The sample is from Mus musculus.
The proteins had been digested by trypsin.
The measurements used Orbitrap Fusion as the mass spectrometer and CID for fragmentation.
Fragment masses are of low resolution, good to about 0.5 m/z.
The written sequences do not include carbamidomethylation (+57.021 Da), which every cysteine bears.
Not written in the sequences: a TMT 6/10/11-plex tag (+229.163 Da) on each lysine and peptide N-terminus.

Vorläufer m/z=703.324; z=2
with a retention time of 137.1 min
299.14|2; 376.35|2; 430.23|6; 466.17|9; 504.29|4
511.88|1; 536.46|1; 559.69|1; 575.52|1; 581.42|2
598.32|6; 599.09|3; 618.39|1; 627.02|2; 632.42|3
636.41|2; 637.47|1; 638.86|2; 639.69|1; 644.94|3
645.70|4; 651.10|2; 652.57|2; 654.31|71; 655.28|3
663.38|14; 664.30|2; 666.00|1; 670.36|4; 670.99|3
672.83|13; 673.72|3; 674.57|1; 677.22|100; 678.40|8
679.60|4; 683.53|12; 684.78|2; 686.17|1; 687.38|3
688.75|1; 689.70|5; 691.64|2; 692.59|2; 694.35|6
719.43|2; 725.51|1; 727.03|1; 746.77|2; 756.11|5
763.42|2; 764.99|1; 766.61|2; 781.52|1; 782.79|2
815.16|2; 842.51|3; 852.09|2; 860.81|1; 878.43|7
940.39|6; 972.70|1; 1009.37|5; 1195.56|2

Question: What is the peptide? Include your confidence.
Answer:
1. S(+79.97)MPSLDFSGR, 99%

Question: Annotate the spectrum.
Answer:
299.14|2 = n/a; 376.35|2 = n/a; 430.23|6 = b2-H3PO4; 466.17|9 = y4; 504.29|4 = n/a
511.88|1 = n/a; 536.46|1 = n/a; 559.69|1 = n/a; 575.52|1 = n/a; 581.42|2 = n/a
598.32|6 = n/a; 599.09|3 = n/a; 618.39|1 = n/a; 627.02|2 = n/a; 632.42|3 = n/a
636.41|2 = n/a; 637.47|1 = n/a; 638.86|2 = n/a; 639.69|1 = n/a; 644.94|3 = n/a
645.70|4 = n/a; 651.10|2 = n/a; 652.57|2 = n/a; 654.31|71 = precursor-H3PO4(2+); 655.28|3 = n/a
663.38|14 = n/a; 664.30|2 = n/a; 666.00|1 = n/a; 670.36|4 = n/a; 670.99|3 = n/a
672.83|13 = n/a; 673.72|3 = n/a; 674.57|1 = n/a; 677.22|100 = y6-NH3; 678.40|8 = y6-NH3 M+1
679.60|4 = n/a; 683.53|12 = n/a; 684.78|2 = n/a; 686.17|1 = n/a; 687.38|3 = n/a
688.75|1 = n/a; 689.70|5 = n/a; 691.64|2 = n/a; 692.59|2 = n/a; 694.35|6 = n/a
719.43|2 = n/a; 725.51|1 = n/a; 727.03|1 = n/a; 746.77|2 = n/a; 756.11|5 = n/a
763.42|2 = n/a; 764.99|1 = n/a; 766.61|2 = n/a; 781.52|1 = n/a; 782.79|2 = n/a
815.16|2 = n/a; 842.51|3 = b6-H3PO4; 852.09|2 = n/a; 860.81|1 = n/a; 878.43|7 = y8
940.39|6 = b6; 972.70|1 = n/a; 1009.37|5 = y9; 1195.56|2 = n/a